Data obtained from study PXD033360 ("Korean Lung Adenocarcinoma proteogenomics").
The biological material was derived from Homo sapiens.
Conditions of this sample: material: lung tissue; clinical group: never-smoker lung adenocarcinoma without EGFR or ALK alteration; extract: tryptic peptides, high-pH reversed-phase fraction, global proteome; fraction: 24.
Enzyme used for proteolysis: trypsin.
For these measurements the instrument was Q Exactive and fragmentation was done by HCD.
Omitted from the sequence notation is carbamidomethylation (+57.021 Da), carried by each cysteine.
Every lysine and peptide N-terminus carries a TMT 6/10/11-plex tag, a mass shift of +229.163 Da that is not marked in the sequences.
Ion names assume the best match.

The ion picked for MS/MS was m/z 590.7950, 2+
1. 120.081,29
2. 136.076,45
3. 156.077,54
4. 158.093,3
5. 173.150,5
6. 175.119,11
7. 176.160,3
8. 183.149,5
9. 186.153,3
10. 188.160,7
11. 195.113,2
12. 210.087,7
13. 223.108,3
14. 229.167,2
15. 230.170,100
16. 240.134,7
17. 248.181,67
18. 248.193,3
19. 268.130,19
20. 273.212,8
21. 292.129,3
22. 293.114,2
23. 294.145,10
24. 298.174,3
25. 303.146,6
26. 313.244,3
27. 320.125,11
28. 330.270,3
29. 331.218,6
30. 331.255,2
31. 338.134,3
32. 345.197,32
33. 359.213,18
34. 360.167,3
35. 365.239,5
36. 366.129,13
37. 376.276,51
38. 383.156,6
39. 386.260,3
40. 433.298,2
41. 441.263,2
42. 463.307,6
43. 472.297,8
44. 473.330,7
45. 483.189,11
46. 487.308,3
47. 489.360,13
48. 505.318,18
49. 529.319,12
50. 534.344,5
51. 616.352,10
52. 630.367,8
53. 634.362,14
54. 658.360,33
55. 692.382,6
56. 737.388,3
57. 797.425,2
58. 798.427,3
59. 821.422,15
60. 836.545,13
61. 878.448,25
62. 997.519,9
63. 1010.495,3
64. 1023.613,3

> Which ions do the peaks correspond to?
y1: 156.077
y2: 303.146
y3: 360.167
b1: 359.213
b2: 472.297
b3: 529.319
b4: 658.360
b5: 821.422
b6: 878.448
a1: 331.218
a4: 630.367
imm. F: 120.081
imm. Y: 136.076
tag ion: 230.170

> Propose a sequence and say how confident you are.
ELGEYGFH (confidence 99%)

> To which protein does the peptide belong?
Aldehyde dehydrogenase 1A1 (ALDH1A1, P00352), residues 477 to 484.

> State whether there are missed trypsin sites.
No missed sites.

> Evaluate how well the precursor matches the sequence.
theoretical_mz=590.7954; error=-0.7 ppm.